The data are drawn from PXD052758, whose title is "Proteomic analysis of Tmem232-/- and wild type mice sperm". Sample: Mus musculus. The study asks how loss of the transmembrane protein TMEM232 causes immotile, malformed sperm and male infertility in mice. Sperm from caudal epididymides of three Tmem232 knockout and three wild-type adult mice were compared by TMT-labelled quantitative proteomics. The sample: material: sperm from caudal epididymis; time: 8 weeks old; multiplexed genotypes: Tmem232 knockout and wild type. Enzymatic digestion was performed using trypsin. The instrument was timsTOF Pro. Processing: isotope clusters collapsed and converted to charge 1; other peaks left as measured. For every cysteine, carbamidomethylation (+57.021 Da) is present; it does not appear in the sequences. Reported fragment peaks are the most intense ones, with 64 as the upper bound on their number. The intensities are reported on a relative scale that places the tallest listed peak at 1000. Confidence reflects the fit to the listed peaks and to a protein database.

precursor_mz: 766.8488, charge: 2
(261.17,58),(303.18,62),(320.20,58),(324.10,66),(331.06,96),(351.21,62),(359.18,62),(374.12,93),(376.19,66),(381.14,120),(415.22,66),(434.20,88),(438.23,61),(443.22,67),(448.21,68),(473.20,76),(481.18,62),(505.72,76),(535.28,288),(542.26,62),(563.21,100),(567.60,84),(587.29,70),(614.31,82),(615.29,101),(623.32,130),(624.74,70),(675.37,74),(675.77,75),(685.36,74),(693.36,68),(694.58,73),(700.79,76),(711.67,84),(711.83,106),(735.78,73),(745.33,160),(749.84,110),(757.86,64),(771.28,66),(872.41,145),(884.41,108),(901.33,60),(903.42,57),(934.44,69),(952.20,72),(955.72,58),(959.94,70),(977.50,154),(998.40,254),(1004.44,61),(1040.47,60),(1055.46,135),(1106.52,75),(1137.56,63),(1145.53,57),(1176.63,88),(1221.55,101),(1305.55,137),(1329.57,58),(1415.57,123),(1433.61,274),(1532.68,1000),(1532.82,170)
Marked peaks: 438.23 (y4) | 535.28 (y5) | 1145.53 (y10) | 1305.55 (y11) | 1433.61 (y12) | 998.40 (b8) | 1329.57 (b11) | 448.21 (y8-18^2+) | 1532.68 (p)
Possible peptides:
- VQCTMLQDPSFGK + a sodium ion in place of a proton (+21.982 Da) (site open) 0.90
From protein: Membrane cofactor protein (Cd46, O88174); Residues: 107-119; Precursor neutral mass: 1531.683 Da